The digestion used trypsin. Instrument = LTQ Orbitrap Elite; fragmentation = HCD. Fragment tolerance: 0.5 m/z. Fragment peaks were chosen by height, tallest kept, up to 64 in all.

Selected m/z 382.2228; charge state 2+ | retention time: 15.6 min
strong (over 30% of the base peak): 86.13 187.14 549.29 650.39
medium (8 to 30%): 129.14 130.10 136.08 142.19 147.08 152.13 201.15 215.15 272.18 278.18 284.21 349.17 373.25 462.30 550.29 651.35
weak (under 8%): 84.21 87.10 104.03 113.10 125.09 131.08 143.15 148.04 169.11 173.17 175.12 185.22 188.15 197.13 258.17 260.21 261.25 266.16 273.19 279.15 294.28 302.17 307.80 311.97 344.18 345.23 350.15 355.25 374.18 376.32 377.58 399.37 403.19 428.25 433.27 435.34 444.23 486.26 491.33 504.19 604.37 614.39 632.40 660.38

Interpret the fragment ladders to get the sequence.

With m/z 382.2228 and charge 2+, the precursor has a neutral mass of 762.431 Da.

y series, reading in from the C-terminus, initial value water plus a proton (19.018):
y1 147.08: +128.06 = K/Q
y2 278.18: +131.10 = M
y3 349.17: +70.99 = A
y4 462.30: +113.13 = L/I
y5 549.29: +86.99 = S
y6 650.39: +101.10 = T
Delta (MH+ - last y): 113.05 = L/I

b ions read from the N-terminal end; the starting point is a proton (1.007):
b2 215.15: +214.14 = a gap that fits D + V, or L/I + T (order open)
b3 302.17: +87.02 = S
b5 486.26: +184.09 = a gap that fits A + L/I, or P + S (order open)
From the final b ion to the whole peptide (MH+ minus water): 259.17 = a gap that fits C + R, or K/Q + M (order open)

The spectrum matches LTSLAMK, whose calculated mass is 762.431 Da. Telling L from I or K from Q takes more than these masses.

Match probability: 99%
Fragment assignments: 147.08 is y1, 278.18 is y2, 349.17 is y3, 462.30 is y4, 549.29 is y5, 650.39 is y6, 215.15 is b2, 302.17 is b3, 486.26 is b5, 129.14 is y1-H2O, 260.21 is y2-H2O, 444.23 is y4-H2O, 632.40 is y6-H2O, 197.13 is b2-H2O, 284.21 is b3-H2O, 187.14 is a2, 373.25 is precursor-H2O++, 104.03 is imm(M), 350.15 is y3 isotope, 550.29 is y5 isotope, 651.35 is y6 isotope